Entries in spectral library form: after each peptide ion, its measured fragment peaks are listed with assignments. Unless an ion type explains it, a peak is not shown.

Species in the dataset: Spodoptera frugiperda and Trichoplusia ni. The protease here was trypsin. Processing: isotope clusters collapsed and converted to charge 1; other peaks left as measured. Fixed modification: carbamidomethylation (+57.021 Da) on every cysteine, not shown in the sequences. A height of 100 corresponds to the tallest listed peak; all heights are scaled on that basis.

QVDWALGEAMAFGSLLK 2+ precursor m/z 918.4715
[120.081,51] (imm(F))
[129.102,33] (y1-H2O)
[130.086,18] (y1-NH3)
[147.113,38] (y1)
[157.134,9] (internal AL-CO)
[159.092,100] (imm(W))
[183.113,73] (internal SL-H2O)
[185.128,9] (internal AL)
[187.072,4] (internal GE)
[187.107,4] (internal VD-CO)
[200.139,90] (a2)
[201.086,5] (internal EA)
[201.123,11] (internal SL)
[210.123,22] (b2-H2O)
[211.108,28] (b2-NH3)
[215.102,17] (internal VD)
[228.134,37] (b2)
[242.151,6] (internal ALG)
[260.197,26] (y2)
[274.119,20] (internal AMA)
[302.113,37] (internal DW)
[325.150,47] (b3-H2O)
[326.132,32] (b3-NH3)
[343.161,46] (b3)
[373.150,40] (internal DWA)
[373.280,14] (y3)
[401.183,12] (internal VDW)
[460.310,15] (y4)
[472.221,5] (internal VDWA)
[511.232,9] (b4-H2O)
[512.214,54] (b4-NH3)
[517.336,43] (y5)
[582.271,15] (b5-H2O)
[583.251,29] (b5-NH3)
[600.275,10] (b5)
[664.403,46] (y6)
[696.342,4] (b6-NH3)
[735.443,35] (y7)
[866.477,26] (y8)
[937.513,29] (y9)
[1066.554,14] (y10)
[1106.549,4] (y11-NH3)
[1123.579,98] (y11)
[1236.663,56] (y12)
[1307.711,31] (y13)
[1493.782,9] (y14)
[1608.782,4] (y15)
Estimated probability: 0.99

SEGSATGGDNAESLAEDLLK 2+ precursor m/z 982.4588
[129.102,76] (y1-H2O)
[130.086,46] (y1-NH3)
[147.113,100] (y1)
[189.087,48] (a2)
[198.087,43] (internal GSA-H2O)
[199.071,18] (b2-H2O)
[212.103,27] (internal ATG-H2O)
[216.098,21] (internal GSA)
[217.082,98] (b2)
[230.077,25] (internal GGD)
[230.113,37] (internal ATG)
[256.092,41] (b3-H2O)
[260.197,53] (y2)
[274.102,55] (b3)
[316.111,30] (internal AED)
[317.145,23] (internal GSAT)
[343.124,38] (b4-H2O)
[361.138,17] (b4)
[373.281,33] (y3)
[414.159,32] (b5-H2O)
[429.200,17] (internal LAED)
[488.307,43] (y4)
[515.210,27] (b6-H2O)
[533.218,16] (b6)
[617.349,41] (y5)
[688.387,74] (y6)
[888.506,82] (y8)
[999.528,17] (y9-H2O)
[1017.546,80] (y9)
[1088.588,46] (y10)
[1202.629,27] (y11)
[1374.672,38] (y13)
[1431.695,82] (y14)
[1532.737,30] (y15)
Estimated probability: 0.99

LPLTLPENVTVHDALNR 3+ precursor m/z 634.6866
[110.071,9] (imm(H))
[158.092,2] (y1-NH3)
[173.128,1] (internal VT-CO)
[175.119,12] (y1)
[183.149,49] (a2)
[186.123,3] (internal NV-CO)
[187.144,14] (internal LT-CO)
[197.128,5] (internal LT-H2O)
[199.107,7] (internal PE-CO)
[201.123,1] (internal VT)
[211.144,39] (b2)
[214.118,2] (internal NV)
[215.139,8] (internal LT)
[227.102,13] (internal PE)
[244.092,2] (internal EN)
[253.092,2] (internal HD)
[272.135,2] (y2-NH3)
[289.161,3] (y2)
[294.181,19] (internal PLT-H2O)
[306.217,2] (b3-H2O)
[312.191,22] (internal PLT)
[324.228,3] (b3)
[341.145,26] (internal PEN)
[397.280,4] (a4)
[402.245,3] (y3)
[407.265,13] (b4-H2O)
[425.275,9] (b4)
[440.213,11] (internal PENV)
[454.231,2] (internal LPEN)
[473.282,25] (y4)
[510.364,3] (a5)
[512.779,1] (y9++)
[520.348,2] (b5-H2O)
[538.359,3] (b5)
[541.260,3] (internal PENVT)
[561.289,2] (y10-NH3++)
[588.309,18] (y5)
[708.344,2] (y6-NH3)
[725.367,55] (y6)
[824.435,19] (y7)
[878.500,2] (b8)
[925.482,46] (y8)
[1024.550,9] (y9)
[1121.562,1] (y10-NH3)
[1138.593,25] (y10)
[1249.621,5] (y11-H2O)
[1267.635,6] (y11)
[1347.667,14] (y12-NH3)
[1364.688,100] (y12)
[1477.772,10] (y13)
[1578.814,4] (y14)
[1691.907,3] (y15)
[1770.954,2] (y16-H2O)
Estimated probability: 0.99

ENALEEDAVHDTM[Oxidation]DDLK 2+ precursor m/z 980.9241
[110.072,17] (imm(H))
[129.102,36] (y1-H2O)
[130.086,27] (y1-NH3)
[147.113,45] (y1)
[226.082,41] (b2-H2O)
[242.187,7] (y2-H2O)
[244.093,50] (b2)
[260.197,69] (y2)
[297.120,76] (b3-H2O)
[315.130,100] (b3)
[354.139,17] (internal HDT)
[375.224,16] (y3)
[400.219,8] (a4)
[410.203,19] (b4-H2O)
[428.212,13] (b4)
[540.235,7] (b5-NH3)
[637.283,9] (y5)
[674.335,21] (y6-CH4SO)
[694.287,9] (y12-NH3++)
[738.334,21] (y6)
[767.315,7] (y13++)
[789.363,24] (y7-CH4SO)
[853.360,25] (y7)
[926.422,50] (y8-CH4SO)
[990.419,48] (y8)
[1025.489,15] (y9-CH4SO)
[1089.487,14] (y9)
[1096.527,19] (y10-CH4SO)
[1160.529,14] (y10)
[1211.555,22] (y11-CH4SO)
[1275.556,12] (y11)
[1340.594,22] (y12-CH4SO)
[1404.594,17] (y12)
[1469.636,21] (y13-CH4SO)
Estimated probability: 0.99